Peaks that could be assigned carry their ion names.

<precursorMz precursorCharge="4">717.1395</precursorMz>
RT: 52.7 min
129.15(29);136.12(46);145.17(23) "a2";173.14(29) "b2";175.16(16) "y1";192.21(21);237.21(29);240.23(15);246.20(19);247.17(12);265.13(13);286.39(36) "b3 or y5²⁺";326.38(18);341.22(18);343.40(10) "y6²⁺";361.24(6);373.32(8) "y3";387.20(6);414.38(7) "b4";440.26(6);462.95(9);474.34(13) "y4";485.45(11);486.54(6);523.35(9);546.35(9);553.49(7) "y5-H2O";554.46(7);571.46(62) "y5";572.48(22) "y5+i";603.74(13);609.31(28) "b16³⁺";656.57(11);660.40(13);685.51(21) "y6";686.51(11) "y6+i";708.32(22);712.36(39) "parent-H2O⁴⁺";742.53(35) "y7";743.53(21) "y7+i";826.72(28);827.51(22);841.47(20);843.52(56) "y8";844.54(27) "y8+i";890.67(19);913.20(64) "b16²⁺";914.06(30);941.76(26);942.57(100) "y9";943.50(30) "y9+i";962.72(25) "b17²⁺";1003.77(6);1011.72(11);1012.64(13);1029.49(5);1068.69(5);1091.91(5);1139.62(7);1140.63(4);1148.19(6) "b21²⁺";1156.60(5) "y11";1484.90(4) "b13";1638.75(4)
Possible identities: {"TALQEEIKSKVEQPQDVVTGNPTVVR": "very high"}
Modified residues: none | Monoisotopic mass: 2864.5244 Da | Error: +1.6 ppm

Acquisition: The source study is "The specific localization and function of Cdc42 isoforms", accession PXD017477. Source organism: Homo sapiens. Recorded for this sample: strain: HEK; material: cell lysate; extract: GFP-Trap immunoprecipitation, on-bead trypsin/LysC digest; time: 2 days after transfection. Protease: trypsin. The instrument was Orbitrap Fusion, and the fragmentation method was HCD. The fragment scans are low resolution (about ±0.5 m/z).